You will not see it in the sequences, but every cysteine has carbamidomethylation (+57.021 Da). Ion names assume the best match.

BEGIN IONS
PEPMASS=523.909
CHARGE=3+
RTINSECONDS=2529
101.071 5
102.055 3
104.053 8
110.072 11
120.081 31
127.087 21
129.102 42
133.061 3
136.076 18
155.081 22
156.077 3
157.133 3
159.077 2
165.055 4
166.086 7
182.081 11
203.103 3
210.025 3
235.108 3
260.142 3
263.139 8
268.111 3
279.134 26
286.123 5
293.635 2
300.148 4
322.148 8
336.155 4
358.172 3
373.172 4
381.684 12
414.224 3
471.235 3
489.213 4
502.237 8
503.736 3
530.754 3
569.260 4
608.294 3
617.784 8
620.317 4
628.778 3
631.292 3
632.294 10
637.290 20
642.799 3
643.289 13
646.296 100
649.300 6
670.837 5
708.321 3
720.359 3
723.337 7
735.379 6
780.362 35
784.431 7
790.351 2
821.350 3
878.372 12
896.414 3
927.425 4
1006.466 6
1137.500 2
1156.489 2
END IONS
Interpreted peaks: 104.053 (imm(M)), 120.081 (imm(F)), 127.087 (a2), 136.076 (imm(Y)), 155.081 (b2), 182.081 (y1), 260.142 (MK internal), 268.111 (b3-H2O), 279.134 (y2), 286.123 (b3), 322.148 (b7^2), 336.155 (y3), 358.172 (KGGN[Deamidated] internal), 381.684 (y8-H2O^2), 414.224 (b4), 471.235 (b5), 530.754 (b11^2), 617.784 (b13^2), 637.290 (b14-H2O^2), 642.799 (y13^2), 643.289 (b7), 646.296 (b14^2), 649.300 (y6-NH3), 708.321 (y14^2), 723.337 (y7), 780.362 (y8), 790.351 (b8), 927.425 (y9), 1156.489 (y12)
Top candidate: GPMKGGN[Deamidated]FGGRSSGPY
Confidence in the match: 0.98
Mods: deamidation on N7; Formula: C67H100N20O22S; Calculated monoisotopic mass: 1568.7042 Da; Backbone bonds with an ion: 11 of 15; Measured neutral mass: 1568.705 Da; Order not shown by the fragments: G1-P2, G6-N7, G10-R11

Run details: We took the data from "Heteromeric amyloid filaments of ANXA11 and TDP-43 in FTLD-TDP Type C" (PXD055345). Taxonomy: Homo sapiens. Recorded for this sample: material: prefrontal cortex, sarkosyl-insoluble filament extract; clinical group: FTLD-TDP type C; extract: sarkosyl-insoluble, chymotrypsin digest; fraction: 4. Protein digestion was performed with chymotrypsin. MS/MS on Q Exactive Plus, fragmentation by HCD.